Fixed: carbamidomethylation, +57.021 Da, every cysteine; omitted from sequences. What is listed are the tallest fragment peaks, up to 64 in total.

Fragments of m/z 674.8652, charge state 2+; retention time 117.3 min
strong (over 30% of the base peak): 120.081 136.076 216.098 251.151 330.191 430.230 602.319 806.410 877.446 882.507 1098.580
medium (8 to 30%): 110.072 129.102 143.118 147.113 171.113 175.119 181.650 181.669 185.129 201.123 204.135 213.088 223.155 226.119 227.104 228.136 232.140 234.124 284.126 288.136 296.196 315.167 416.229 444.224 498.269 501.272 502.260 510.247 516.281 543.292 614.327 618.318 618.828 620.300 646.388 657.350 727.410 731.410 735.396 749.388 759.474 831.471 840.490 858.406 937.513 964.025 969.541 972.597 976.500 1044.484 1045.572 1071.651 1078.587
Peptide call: LHEELLAVPDGR, almost certain
Modifications: none
Molecular formula: C59H97N17O19
Intensity explained: 21%
Bonds covered: 10 of 11
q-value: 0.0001
Protein: Uncharacterized protein Rv0036c (Rv0036c, P9WM91)
Residues: 106-117
Organism: Mycobacterium tuberculosis
Residues whose order the peaks leave open: P9-D10
Explained peaks: Imm-H at 110.072 | y1+ at 175.119 | a2+ at 223.155 | y2+ at 232.140 | b2+ at 251.151 | y4+ at 444.224 | y5+ at 543.292 | y6+ at 614.327 | y11++ at 618.318 | y7+ at 727.410 | b6+ at 735.396 | y8+ at 840.490 | y9+ at 969.541 | y10+ at 1098.580
Apparently also in the isolation window: TNVSKPVVGYVAGFTAPEGK (3+, m/z 674.36): y1+ at 147.113 | y2+ at 204.135 | b2+ at 216.098 | b3+ at 315.167 | y4+ at 430.230 | y6+ at 602.319 | y7+ at 749.388 | y8+ at 806.410 | y9+ at 877.446 | b9+ at 882.507 | b10+ at 1045.572

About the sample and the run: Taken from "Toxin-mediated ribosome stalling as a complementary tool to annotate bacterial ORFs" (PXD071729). The sample was sourced from Mycobacterium tuberculosis H37Rv. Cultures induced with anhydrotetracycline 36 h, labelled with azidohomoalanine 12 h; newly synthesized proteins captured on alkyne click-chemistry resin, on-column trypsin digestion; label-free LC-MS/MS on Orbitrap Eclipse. Enzyme: trypsin. Data were collected on Orbitrap Eclipse.